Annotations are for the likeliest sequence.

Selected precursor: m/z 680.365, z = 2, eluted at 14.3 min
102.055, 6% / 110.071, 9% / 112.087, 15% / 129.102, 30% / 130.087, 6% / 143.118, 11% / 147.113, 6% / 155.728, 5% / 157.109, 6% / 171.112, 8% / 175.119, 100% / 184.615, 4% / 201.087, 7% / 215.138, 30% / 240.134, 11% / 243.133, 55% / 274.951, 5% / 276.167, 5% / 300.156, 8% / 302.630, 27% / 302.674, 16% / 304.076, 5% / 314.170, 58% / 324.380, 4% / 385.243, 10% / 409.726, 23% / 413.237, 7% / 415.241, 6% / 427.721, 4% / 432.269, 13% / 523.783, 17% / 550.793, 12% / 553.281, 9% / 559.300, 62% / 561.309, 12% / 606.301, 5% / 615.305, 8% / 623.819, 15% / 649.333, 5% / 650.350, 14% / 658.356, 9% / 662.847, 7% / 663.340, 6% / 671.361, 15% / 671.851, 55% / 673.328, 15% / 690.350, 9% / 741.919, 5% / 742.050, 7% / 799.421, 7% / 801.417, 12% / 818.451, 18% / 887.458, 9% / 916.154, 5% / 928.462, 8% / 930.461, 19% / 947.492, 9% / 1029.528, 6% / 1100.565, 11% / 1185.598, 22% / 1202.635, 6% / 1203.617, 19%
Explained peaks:
  175.119 y1
  559.300 y9++
  314.170 b3
  243.133 b2
  671.851 precursor-NH3++
  215.138 a2
  409.726 y6++
  1185.598 b10
  930.461 y7-NH3
  818.451 y6
  523.783 y8++
  673.328 y5-NH3
  112.087 imm. R-NH3
  671.361 precursor-H2O++
  623.819 y10++
  432.269 y3
  801.417 y6-NH3
  561.309 y4
  550.793 y9-NH3++
  143.118 internal AV-CO
  1100.565 y9-NH3
  385.243 a4
  947.492 y7
  690.350 y5
  171.112 internal AV
  615.305 y10-NH3++
  300.156 internal EAV
  928.462 b8
  413.237 b4
  201.087 internal EA
  799.421 b7
  157.109 y1-H2O
  102.055 imm. E
  415.241 y3-NH3
Suggested sequence: LEAVEKEETRR (very strong, 99%)
Modifications: none | Chemical formula: C56H98N18O21 | Cleavages seen: 9 of 10 | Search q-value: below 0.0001 | Species: Echinococcus multilocularis

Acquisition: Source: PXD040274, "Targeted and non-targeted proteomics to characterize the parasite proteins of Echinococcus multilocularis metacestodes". The sample material stems from Echinococcus multilocularis. The enzyme used for digestion was trypsin. Fragmentation: HCD.